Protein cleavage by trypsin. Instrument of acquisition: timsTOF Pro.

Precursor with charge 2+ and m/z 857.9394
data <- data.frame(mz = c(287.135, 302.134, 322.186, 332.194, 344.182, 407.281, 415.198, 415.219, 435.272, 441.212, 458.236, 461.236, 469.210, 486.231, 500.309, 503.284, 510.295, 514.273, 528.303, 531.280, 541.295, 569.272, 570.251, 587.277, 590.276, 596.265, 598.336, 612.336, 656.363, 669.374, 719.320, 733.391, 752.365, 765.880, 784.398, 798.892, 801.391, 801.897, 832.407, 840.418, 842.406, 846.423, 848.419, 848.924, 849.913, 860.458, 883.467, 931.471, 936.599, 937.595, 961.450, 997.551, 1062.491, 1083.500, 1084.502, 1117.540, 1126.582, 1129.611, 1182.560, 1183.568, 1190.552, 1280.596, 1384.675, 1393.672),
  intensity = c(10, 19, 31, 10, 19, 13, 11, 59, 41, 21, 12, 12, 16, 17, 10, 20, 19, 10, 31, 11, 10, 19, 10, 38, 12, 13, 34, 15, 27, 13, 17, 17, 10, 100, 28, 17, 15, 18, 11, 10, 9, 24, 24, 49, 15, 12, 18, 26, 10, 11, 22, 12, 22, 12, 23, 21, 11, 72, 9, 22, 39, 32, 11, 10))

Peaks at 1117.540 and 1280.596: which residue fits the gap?
The two peaks differ by 163.056; this matches tyrosine (Y), residue mass 163.063.

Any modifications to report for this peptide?
Negative.

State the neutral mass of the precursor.
First m/z − 1.00728, then × 2: 1713.864 Da.

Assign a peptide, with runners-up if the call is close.
LAHLYADVIEEEGAGK 0.99

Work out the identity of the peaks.
322.186 is b(3)+, 332.194 is y(4)+, 435.272 is b(4)+, 461.236 is y(5)+, 590.276 is y(6)+, 598.336 is b(5)+, 669.374 is b(6)+, 719.320 is y(7)+, 765.880 is y(14)++, 784.398 is b(7)+, 801.391 is y(15)++, 801.897 is y(15)++ iso1, 832.407 is y(8)+, 848.924 is p-H2O++, 883.467 is b(8)+, 931.471 is y(9)+, 1117.540 is y(11)+, 1280.596 is y(12)+, 1393.672 is y(13)+